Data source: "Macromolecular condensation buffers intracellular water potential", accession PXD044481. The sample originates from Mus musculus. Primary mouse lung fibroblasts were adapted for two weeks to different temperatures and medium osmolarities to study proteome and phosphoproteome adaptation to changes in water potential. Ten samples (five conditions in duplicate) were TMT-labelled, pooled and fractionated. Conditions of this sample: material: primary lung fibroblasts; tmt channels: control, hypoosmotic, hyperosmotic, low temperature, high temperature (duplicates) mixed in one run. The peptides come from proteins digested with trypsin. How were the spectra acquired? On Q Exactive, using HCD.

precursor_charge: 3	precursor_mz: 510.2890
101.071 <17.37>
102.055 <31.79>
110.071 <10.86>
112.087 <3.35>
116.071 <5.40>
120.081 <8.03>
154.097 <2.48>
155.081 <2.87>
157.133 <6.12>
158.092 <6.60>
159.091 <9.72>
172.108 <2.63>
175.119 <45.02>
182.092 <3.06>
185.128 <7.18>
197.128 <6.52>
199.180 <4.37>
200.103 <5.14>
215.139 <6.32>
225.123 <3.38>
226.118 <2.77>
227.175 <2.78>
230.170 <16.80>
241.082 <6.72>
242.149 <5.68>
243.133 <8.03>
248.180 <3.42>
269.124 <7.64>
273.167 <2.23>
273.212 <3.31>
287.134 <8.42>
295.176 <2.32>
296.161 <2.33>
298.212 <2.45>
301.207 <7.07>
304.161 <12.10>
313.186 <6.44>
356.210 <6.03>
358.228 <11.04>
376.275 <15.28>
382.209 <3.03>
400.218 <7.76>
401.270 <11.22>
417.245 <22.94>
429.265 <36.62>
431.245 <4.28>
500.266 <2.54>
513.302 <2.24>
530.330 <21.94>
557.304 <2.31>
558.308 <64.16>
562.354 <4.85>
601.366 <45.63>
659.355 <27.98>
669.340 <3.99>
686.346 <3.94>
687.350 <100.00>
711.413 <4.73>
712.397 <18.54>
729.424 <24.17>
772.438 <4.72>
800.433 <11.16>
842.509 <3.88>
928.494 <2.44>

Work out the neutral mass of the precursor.
A neutral mass of 1527.845 Da follows from (m/z − 1.00728) × 3.

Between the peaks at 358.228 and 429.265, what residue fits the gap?
For a gap of 71.037, the match is alanine (A), with residue mass 71.037.

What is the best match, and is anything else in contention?
(tmt)-AGAEELQALLER
Confidence: high
Not ruled out: none close

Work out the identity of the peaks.
687.350	b5
558.308	b4
601.366	y5
175.119	y1
429.265	b3
102.055	imm. E
659.355	a5
729.424	y6
417.245	y3
530.330	y4
712.397	y6-NH3
101.071	imm. Q
230.170	cleaved tag
304.161	y2
401.270	a3
800.433	b6
358.228	b2
287.134	y2-NH3
243.133	int(EL)
400.218	y3-NH3
185.128	int(AL)
301.207	b1
158.092	y1-NH3
313.186	int(LQA)
215.139	int(EL-CO)
157.133	int(AL-CO)
356.210	y6-H2O++
242.149	int(LQ)
200.103	int(QA)
711.413	y6-H2O
772.438	a6
199.180	int(LL-CO)
669.340	b5-H2O
842.509	y7
225.123	int(EL-H2O)
112.087	imm. R-NH3
273.212	a1
227.175	int(LL)
172.108	int(QA-CO)
298.212	int(ALL)
928.494	b7
513.302	y4-NH3

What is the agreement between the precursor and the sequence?
The deviation from the calculated m/z of 510.2893 is -0.5 ppm.

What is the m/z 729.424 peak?
m/z 729.424 represents y6, namely the last 6 residues (QALLER), charge 1+.